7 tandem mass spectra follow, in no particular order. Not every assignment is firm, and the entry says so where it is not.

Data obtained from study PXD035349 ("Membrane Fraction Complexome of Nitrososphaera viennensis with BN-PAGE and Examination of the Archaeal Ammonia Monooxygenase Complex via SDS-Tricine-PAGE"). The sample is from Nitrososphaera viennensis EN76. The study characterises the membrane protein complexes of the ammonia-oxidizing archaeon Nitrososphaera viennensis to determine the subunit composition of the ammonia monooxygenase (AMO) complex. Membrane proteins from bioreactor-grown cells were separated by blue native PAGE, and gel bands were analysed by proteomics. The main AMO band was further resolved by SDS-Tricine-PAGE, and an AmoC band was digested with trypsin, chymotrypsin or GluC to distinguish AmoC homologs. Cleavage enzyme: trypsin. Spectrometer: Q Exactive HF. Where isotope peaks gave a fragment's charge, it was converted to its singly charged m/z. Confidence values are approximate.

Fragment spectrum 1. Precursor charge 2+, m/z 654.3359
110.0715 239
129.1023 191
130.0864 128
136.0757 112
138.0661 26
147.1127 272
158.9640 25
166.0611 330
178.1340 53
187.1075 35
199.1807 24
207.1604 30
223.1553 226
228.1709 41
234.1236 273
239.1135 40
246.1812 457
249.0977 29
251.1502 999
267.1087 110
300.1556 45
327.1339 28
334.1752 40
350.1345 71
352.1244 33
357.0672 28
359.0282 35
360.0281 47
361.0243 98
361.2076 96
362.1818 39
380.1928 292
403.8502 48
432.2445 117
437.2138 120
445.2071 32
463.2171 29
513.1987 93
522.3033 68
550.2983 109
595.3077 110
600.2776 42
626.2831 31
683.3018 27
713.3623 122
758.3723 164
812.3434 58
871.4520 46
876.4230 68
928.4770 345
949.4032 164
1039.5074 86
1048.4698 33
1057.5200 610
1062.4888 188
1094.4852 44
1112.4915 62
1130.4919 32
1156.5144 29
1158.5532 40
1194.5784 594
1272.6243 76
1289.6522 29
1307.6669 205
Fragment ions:
mz,ion
110.07,H immonium
129.10,y1-H2O
130.09,y1-NH3
136.08,Y immonium
147.11,y1
223.16,a2
228.17,y2-H2O
239.11,HE-CO internal
246.18,y2
249.10,HE-H2O internal
251.15,b2
267.11,HE internal
300.16,EGI internal
327.13,YY internal
334.18,GIY internal
350.13,YAD internal
361.21,y3
362.18,b3-H2O
380.19,b3
432.24,y4
437.21,b4
463.22,EGIY internal
513.20,YYAD internal
522.30,a5
550.30,b5
595.31,y5
713.36,b6
758.37,y6
871.45,y7
876.42,b7
928.48,y8
1039.51,y9-H2O
1057.52,y9
1062.49,b9
1194.58,y10
1307.67,prec
Potential peptides: {"LHEGIYYADVK": 0.99}
Mass error: +1.1 ppm
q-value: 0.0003
Organism: Nitrososphaera viennensis

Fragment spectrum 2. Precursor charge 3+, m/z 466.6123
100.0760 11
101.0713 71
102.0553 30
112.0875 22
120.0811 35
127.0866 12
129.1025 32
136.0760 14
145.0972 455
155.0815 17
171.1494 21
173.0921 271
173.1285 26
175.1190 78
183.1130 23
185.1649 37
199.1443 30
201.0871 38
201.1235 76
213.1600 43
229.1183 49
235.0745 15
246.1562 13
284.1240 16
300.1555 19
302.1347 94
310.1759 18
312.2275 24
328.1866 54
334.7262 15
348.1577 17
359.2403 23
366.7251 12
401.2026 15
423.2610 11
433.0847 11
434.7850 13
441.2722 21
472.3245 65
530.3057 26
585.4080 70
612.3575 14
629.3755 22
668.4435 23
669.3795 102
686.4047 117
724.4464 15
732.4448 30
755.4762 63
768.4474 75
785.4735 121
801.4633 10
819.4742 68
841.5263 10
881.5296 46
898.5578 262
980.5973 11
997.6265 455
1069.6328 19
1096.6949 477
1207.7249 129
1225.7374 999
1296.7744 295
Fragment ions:
mz,ion
102.06,E immonium
112.09,R-NH3 immonium
145.10,a2
155.08,b2-H2O
171.15,VV-CO internal
173.09,b2
175.12,y1
185.16,VL-CO internal
199.14,VV internal
201.09,AE internal
201.12,EV-CO internal
213.16,VL internal
229.12,EV internal
284.12,b3-H2O
300.16,AEV internal
302.13,b3
310.18,EVV-H2O internal
312.23,VVL internal
328.19,EVV internal
401.20,b4
441.27,y8-NH3 2+
612.36,b12 2+
669.38,y6-NH3
686.40,y6
768.45,y7-NH3
785.47,y7
881.53,y8-NH3
898.56,y8
980.60,y9-NH3
997.63,y9
1096.69,y10
1207.72,y11-H2O
1225.74,y11
1296.77,y12
Potential peptides: {"TAEVVLVGALNRR": 0.99}
Mass error: +0.0 ppm
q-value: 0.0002
Organism: Nitrososphaera viennensis

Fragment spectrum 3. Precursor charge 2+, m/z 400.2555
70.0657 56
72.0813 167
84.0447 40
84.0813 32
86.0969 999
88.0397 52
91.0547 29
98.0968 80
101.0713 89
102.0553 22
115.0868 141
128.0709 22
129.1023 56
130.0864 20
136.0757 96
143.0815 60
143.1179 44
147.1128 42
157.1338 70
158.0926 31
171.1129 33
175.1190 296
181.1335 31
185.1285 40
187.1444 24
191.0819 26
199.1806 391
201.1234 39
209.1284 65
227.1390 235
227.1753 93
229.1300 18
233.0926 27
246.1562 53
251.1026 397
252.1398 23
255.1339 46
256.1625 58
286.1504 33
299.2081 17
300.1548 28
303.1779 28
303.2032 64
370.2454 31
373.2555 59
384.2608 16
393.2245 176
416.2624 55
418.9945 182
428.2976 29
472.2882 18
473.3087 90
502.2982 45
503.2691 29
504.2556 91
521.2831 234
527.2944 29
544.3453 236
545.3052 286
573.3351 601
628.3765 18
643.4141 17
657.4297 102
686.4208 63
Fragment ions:
mz,ion
72.08,V immonium
84.08,K-NH3 immonium
86.10,L/I immonium
115.09,a2
129.10,y1-H2O
130.09,y1-NH3
143.08,b2
147.11,y1
256.16,b3
303.20,y3
473.31,y5
544.35,y6
657.43,y7
Potential peptides: {"AAIAGIGVK": 0.80, "LIAEVVR": 0.10}
More than one sequence is compatible with the scan.

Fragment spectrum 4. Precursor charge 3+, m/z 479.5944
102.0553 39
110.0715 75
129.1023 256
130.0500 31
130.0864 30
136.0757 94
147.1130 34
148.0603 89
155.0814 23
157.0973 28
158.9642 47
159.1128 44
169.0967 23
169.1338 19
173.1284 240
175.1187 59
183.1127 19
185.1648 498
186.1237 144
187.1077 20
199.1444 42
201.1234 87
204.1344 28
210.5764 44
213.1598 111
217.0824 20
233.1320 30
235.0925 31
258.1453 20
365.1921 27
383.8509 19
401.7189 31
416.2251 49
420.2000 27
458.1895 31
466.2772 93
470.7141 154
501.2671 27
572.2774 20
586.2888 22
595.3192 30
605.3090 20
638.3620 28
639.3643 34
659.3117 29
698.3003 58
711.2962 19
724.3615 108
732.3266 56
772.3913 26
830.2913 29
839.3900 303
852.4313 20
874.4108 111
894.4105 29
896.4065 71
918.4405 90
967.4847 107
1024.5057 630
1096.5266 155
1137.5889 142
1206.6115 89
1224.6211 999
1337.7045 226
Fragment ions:
mz,ion
102.06,E immonium
129.10,y1-H2O
130.09,y1-NH3
136.08,Y immonium
147.11,y1
173.13,IS-CO internal
183.11,IS-H2O internal
185.16,a2
186.12,GK internal
201.12,IS internal
213.16,b2
258.15,SLG internal
420.20,y6 2+
466.28,y3
595.32,y4
724.36,y5
839.39,y6
967.48,y7
1024.51,y8
1137.59,y9
1206.61,y10-H2O
1224.62,y10
1337.70,y11
Potential peptides: {"VISLGKDEEYRK": 0.99}
Mass error: -4.0 ppm
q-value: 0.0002
Organism: Nitrososphaera viennensis

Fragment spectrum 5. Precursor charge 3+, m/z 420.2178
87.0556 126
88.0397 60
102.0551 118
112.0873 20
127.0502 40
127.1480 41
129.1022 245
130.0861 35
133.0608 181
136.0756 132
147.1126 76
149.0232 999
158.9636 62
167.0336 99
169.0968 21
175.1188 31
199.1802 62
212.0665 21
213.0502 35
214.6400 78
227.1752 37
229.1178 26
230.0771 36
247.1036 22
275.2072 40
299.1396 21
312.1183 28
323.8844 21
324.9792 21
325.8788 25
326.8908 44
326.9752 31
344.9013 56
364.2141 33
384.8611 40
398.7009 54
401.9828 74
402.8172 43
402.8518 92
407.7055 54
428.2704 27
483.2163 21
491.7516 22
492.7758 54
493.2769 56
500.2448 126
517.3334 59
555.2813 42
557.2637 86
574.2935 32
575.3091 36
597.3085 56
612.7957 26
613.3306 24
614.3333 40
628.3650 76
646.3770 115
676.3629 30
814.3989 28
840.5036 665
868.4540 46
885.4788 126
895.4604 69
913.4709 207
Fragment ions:
mz,ion
87.06,N immonium
88.04,a1
102.06,E immonium
112.09,R-NH3 immonium
133.06,y1
230.08,y2-NH3
247.10,y2
398.70,b7-H2O 2+
407.71,b7 2+
555.28,b10-NH3 2+
557.26,b5
814.40,b7
885.48,a8
895.46,b8-H2O
913.47,b8
Potential peptides: {"DGRVEKEVVNN": 0.99}
Mass error: +0.2 ppm
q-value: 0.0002
Organism: Nitrososphaera viennensis

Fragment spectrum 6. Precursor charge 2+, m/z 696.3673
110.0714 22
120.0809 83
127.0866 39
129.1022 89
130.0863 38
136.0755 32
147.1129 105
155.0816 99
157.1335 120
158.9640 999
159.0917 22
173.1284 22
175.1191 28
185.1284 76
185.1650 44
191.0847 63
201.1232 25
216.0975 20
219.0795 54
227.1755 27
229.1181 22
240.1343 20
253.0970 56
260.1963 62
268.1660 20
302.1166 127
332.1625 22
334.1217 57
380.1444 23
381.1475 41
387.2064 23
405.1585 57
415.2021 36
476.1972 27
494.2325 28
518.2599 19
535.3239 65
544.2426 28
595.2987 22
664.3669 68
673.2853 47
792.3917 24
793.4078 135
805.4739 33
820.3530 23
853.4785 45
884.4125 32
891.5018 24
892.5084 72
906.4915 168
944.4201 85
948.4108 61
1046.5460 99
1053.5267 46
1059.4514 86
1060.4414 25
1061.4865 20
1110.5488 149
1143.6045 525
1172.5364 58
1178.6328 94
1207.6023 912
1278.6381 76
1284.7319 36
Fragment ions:
mz,ion
120.08,F immonium
129.10,y1-H2O
130.09,y1-NH3
147.11,y1
157.13,a2
185.13,b2
260.20,y2
302.12,PGM(ox) internal
415.20,PGM(ox)L internal
518.26,y8-H2O 2+
535.32,y4
544.24,PGM(ox)LE internal
595.30,y10-H2O 2+
664.37,y5
673.29,PGM(ox)LEE internal
793.41,y6
906.49,y7
1046.55,y9-CH4SO
1053.53,y8
1110.55,y9
1143.60,y10-CH4SO
1207.60,y10
1278.64,y11
Potential peptides: {"IAPGM(ox)LEEFQIK": 0.99}
Mass error: +2.4 ppm
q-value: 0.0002
Organism: Nitrososphaera viennensis

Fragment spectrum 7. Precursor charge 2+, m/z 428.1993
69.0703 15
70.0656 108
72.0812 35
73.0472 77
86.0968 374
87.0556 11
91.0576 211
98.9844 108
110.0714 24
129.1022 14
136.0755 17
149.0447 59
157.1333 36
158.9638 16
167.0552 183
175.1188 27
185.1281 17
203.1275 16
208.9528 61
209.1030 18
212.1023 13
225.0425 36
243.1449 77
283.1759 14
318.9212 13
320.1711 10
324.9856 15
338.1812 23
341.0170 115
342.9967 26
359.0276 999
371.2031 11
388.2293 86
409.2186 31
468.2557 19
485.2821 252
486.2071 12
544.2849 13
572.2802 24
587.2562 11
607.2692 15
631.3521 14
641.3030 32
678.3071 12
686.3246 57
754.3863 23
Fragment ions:
mz,ion
86.10,L/I immonium
129.10,y1-H2O
157.13,a2
185.13,b2
607.27,y5-CH4SO
678.31,y6-CH4SO
Potential peptides: {"LADFDM(ox)K": 0.60}